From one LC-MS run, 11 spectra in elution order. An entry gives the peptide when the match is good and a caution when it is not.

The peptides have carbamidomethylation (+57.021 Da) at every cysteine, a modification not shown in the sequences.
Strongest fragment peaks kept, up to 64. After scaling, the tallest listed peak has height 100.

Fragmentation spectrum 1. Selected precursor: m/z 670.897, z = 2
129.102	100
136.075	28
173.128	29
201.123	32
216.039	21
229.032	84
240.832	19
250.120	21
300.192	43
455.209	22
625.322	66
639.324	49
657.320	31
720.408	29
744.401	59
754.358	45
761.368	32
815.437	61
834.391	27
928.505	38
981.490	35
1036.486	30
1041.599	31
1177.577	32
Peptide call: TVVLLAPSRQEK - 90%
Mods: none; Monoisotopic mass: 1339.7823 Da; Bonds covered: 4 of 11; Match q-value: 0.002; Measured neutral mass: 1339.779 Da; Cleavage: one end was not made by the enzyme
Peaks accounted for: 129.102 -> y1-H2O, 173.128 -> a2, 201.123 -> b2, 300.192 -> b3, 744.401 -> y6, 815.437 -> y7, 1041.599 -> y9

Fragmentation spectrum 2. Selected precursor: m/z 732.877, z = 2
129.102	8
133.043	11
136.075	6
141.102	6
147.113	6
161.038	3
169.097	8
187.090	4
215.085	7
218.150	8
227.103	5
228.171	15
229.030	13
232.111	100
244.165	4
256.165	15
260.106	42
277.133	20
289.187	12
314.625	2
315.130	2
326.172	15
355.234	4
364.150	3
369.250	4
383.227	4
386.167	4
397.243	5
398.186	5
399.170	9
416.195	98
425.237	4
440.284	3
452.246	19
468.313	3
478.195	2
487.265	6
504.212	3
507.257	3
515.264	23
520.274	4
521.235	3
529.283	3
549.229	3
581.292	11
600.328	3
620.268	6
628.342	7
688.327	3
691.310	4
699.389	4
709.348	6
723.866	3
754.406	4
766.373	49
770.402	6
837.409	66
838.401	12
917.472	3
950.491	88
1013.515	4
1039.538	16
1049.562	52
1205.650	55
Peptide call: CVK[Formyl]VLAGQEYAAK - 90%
Mods: formylation on K3; Monoisotopic mass: 1463.7443 Da; Bonds covered: 11 of 12; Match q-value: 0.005; Measured neutral mass: 1463.739 Da
Peaks accounted for: 129.102 -> y1-H2O, 133.043 -> a1, 136.075 -> Y immonium, 147.113 -> y1, 218.150 -> y2, 228.171 -> internal VK[Formyl]-CO, 232.111 -> a2, 256.165 -> internal VK[Formyl], 260.106 -> b2, 289.187 -> y3, 315.130 -> internal GQE, 355.234 -> internal VK[Formyl]V, 364.150 -> internal EYA, 369.250 -> internal K[Formyl]VL, 386.167 -> internal AGQE, 398.186 -> b3-H2O, 399.170 -> b3-NH3, 416.195 -> b3, 440.284 -> internal K[Formyl]VLA, 452.246 -> y4, 478.195 -> internal GQEY, 507.257 -> b9²⁺, 515.264 -> b4, 581.292 -> y5, 628.342 -> b5, 699.389 -> b6, 709.348 -> y6, 723.866 -> p-H2O²⁺, 766.373 -> y7, 837.409 -> y8, 950.491 -> y9, 1013.515 -> b9, 1049.562 -> y10, 1205.650 -> y11

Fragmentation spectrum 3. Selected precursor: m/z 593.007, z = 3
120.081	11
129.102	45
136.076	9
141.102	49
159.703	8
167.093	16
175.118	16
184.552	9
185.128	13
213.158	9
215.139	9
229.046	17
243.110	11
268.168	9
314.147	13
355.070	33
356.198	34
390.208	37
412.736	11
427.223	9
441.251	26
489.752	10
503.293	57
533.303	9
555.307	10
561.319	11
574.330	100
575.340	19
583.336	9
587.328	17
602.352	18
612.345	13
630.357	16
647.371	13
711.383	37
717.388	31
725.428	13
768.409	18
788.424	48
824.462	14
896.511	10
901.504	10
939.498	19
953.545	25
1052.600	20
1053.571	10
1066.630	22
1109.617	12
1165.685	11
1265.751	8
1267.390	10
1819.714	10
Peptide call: no peptide assigned
Measured neutral mass: 1775.999 Da

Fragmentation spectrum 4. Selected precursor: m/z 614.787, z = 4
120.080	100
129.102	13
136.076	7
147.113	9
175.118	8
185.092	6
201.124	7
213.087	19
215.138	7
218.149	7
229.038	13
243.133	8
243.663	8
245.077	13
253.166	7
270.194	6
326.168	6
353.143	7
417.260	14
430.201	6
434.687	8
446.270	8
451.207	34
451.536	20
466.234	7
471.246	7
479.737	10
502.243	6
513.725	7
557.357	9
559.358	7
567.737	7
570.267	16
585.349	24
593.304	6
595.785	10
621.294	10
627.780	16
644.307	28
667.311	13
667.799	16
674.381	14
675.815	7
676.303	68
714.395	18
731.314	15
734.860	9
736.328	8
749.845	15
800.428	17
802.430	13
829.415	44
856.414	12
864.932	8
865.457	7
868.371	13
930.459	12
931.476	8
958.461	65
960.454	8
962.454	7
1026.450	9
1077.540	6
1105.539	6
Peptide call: LRFPAEDEFPDLSAHNN[Deamidated]HM[Oxidation]AK - 50%; else LRFPAEDEFPDLSAHN[Deamidated]NHM[Oxidation]AK - 45%
The doubt is over which residue is modified.
Measured neutral mass: 2455.119 Da
Peaks accounted for (first sequence): 120.080 -> F immonium, 129.102 -> y1-H2O, 147.113 -> y1, 185.092 -> internal PD-CO, 201.124 -> y2-NH3, 213.087 -> internal PD, 218.149 -> y2, 245.077 -> internal ED, 253.166 -> b2-NH3, 270.194 -> b2, 326.168 -> internal PDL, 417.260 -> b3, 434.687 -> y7²⁺, 451.207 -> y12³⁺, 479.737 -> b8²⁺, 502.243 -> y4, 513.725 -> y9²⁺, 557.357 -> a5, 570.267 -> y10²⁺, 585.349 -> b5, 595.785 -> y11-CH4SO²⁺, 627.780 -> y11²⁺, 644.307 -> y12-CH4SO²⁺, 667.311 -> y12-H2O²⁺, 667.799 -> y12-NH3²⁺, 676.303 -> y12²⁺, 714.395 -> b6, 731.314 -> y6, 749.845 -> y13²⁺, 829.415 -> b7, 868.371 -> y7, 958.461 -> b8, 1026.450 -> y9, 1077.540 -> a9, 1105.539 -> b9

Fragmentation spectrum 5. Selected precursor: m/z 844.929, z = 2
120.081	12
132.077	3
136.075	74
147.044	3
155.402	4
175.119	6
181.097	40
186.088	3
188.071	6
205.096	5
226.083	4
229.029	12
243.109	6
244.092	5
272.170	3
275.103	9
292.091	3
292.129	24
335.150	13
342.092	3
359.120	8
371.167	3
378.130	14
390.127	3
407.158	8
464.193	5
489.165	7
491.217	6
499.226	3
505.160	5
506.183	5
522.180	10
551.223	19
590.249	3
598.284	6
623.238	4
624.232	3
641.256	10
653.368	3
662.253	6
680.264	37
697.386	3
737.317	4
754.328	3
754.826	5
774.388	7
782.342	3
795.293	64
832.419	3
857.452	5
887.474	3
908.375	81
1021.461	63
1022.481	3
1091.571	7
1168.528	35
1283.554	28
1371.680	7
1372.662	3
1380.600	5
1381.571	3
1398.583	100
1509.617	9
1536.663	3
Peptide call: NQQQVPHPAISGNIW - 45%
Measured neutral mass: 1687.843 Da
Peaks accounted for: 205.096 -> y1, 226.083 -> b2-NH3, 243.109 -> b2, 371.167 -> b3, 499.226 -> b4, 832.419 -> b7, 857.452 -> y8, 1091.571 -> y10, 1371.680 -> b13

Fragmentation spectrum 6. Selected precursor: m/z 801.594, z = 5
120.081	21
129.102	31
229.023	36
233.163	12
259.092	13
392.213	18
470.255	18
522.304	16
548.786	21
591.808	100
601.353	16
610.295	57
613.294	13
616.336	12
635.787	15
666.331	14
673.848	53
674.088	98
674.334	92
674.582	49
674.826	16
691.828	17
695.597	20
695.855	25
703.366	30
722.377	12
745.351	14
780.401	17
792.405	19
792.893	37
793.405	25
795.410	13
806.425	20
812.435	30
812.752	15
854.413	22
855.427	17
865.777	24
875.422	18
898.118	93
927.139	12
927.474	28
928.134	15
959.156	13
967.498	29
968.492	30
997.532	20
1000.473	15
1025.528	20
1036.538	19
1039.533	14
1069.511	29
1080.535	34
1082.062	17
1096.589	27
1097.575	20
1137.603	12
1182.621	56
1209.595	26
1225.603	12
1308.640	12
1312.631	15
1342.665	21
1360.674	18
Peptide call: GSTNHIPFLEESPCGSQISSEHSVIKPPLGDSPGSLSR - 90%
Mods: only the fixed ones; Monoisotopic mass: 4002.9382 Da; Bonds covered: 14 of 37; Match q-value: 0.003; Measured neutral mass: 4002.934 Da; Cleavage: one end was not made by the enzyme
Peaks accounted for: 120.081 -> F immonium, 591.808 -> y12²⁺, 610.295 -> b6, 613.294 -> b11²⁺, 616.336 -> y6, 703.366 -> y7, 793.405 -> y23³⁺, 812.435 -> y24³⁺, 854.413 -> b8, 865.777 -> y25³⁺, 875.422 -> y9, 898.118 -> y26³⁺, 927.139 -> y27³⁺, 927.474 -> y27³⁺ 13C, 967.498 -> b9, 1025.528 -> y20²⁺, 1082.062 -> y21²⁺, 1137.603 -> y22-NH3²⁺, 1182.621 -> y12, 1209.595 -> y24-NH3²⁺, 1225.603 -> b11, 1312.631 -> b12

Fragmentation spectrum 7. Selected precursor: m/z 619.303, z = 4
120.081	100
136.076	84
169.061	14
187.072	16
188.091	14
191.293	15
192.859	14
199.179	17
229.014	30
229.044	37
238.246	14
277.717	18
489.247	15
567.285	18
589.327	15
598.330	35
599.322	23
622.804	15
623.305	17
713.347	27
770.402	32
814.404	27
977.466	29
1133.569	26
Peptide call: ILGEGFFGEVYEGVYTN[Deamidated]HKGEK - 60%
Measured neutral mass: 2473.183 Da
Peaks accounted for: 120.081 -> F immonium, 136.076 -> Y immonium, 169.061 -> internal GE-H2O, 187.072 -> internal GE, 199.179 -> a2, 489.247 -> y8²⁺, 567.285 -> y10²⁺, 598.330 -> y5, 599.322 -> b6-H2O, 622.804 -> y11-H2O²⁺, 623.305 -> y11-H2O²⁺ 13C, 713.347 -> y6, 814.404 -> y7, 977.466 -> y8, 1133.569 -> y10

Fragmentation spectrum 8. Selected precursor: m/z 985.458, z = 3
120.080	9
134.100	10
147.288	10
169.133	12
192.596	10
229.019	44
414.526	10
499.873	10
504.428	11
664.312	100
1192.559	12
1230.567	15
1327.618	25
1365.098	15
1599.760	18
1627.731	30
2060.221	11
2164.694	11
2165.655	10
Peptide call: N[Deamidated]GKPENNTMNINASIYDEIQQEM[Oxidation]KR - 40%
Measured neutral mass: 2953.352 Da
Peaks accounted for: 1192.559 -> y9, 1327.618 -> y22²⁺, 1599.760 -> b15

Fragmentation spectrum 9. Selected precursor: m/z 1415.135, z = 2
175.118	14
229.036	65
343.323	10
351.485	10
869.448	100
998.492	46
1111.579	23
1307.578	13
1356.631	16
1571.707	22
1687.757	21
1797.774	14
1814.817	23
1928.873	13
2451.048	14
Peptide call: AGSPLCNSNLQDSEEDIEPSYSLFR at M+1 - 50%; else AGSPLCN[Deamidated]SNLQDSEEDIEPSYSLFR - 20%; else AGSPLCNSN[Deamidated]LQDSEEDIEPSYSLFR - 10%
Either deamidation, or the instrument picked a heavier isotope.
Measured neutral mass: 2828.255 Da (M+1 peak)
Peaks accounted for (first sequence): 175.118 -> y1, 869.448 -> y7, 998.492 -> y8, 1111.579 -> y9, 1571.707 -> y13, 1797.774 -> y15-NH3, 1814.817 -> y15

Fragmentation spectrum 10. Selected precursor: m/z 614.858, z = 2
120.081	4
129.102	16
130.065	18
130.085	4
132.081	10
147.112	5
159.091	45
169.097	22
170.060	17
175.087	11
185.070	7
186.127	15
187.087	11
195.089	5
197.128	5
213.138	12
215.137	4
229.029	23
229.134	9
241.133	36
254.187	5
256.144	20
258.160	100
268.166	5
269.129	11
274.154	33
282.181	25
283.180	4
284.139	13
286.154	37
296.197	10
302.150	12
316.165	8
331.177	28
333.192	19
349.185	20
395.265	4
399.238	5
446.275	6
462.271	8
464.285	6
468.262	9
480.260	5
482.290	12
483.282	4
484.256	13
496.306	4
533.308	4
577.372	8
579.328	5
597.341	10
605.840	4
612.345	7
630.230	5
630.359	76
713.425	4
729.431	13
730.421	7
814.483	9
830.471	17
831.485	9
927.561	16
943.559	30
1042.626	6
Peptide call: WVITVPAIW[Oxidation]K - 55%; else WVITVP[Oxidation]AIWK - 10%; else WVLTVPAIW[Oxidation]K - 5%
Measured neutral mass: 1227.701 Da
Peaks accounted for (first sequence): 129.102 -> y1-H2O, 130.085 -> y1-NH3, 147.112 -> y1, 159.091 -> W immonium, 258.160 -> a2, 268.166 -> internal VPA, 282.181 -> internal PAI, 286.154 -> b2, 331.177 -> y2-H2O, 349.185 -> y2, 399.238 -> b3, 462.271 -> y3, 484.256 -> internal PAIW[Oxidation], 533.308 -> y4, 630.359 -> y5, 729.431 -> y6, 830.471 -> y7, 943.559 -> y8, 1042.626 -> y9

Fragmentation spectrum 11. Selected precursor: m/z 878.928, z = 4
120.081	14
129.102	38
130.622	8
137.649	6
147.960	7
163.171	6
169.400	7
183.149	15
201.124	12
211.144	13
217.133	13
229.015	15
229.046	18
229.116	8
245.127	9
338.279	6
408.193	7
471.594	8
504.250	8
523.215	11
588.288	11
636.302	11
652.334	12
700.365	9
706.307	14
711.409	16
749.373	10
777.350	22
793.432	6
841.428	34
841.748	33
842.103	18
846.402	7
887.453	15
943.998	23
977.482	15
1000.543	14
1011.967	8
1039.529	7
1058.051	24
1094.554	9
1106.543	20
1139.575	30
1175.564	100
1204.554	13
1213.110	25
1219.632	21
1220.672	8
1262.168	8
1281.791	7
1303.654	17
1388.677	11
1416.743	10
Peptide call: DLVNRLPGGN[Deamidated]GPSVLSDETMAAICCALHEVTSK - 80%; else DLVNRLPGGNGPSVLSDETMAAICCALHEVTSK at M+1 - 10%
Either deamidation, or the instrument picked a heavier isotope.
Measured neutral mass: 3511.683 Da
Peaks accounted for (first sequence): 129.102 -> y1-H2O, 201.124 -> a2, 229.116 -> b2, 700.365 -> y6, 711.409 -> b6, 846.402 -> y15²⁺, 1011.967 -> y18²⁺, 1094.554 -> b11, 1204.554 -> y10, 1388.677 -> y12

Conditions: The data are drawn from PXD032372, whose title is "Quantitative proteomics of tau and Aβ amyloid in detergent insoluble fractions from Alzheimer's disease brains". Source species: Homo sapiens. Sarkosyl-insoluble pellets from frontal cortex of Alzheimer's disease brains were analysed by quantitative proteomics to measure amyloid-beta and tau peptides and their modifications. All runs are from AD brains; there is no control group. 1% sarkosyl extraction of frontal cortex, 100,000g pellet, trypsin or Lys-N digestion, stable isotope labelled standards, label-free LC-MS/MS on Orbitrap. The proteins had been digested by trypsin. Spectra were recorded on Orbitrap Eclipse using HCD fragmentation.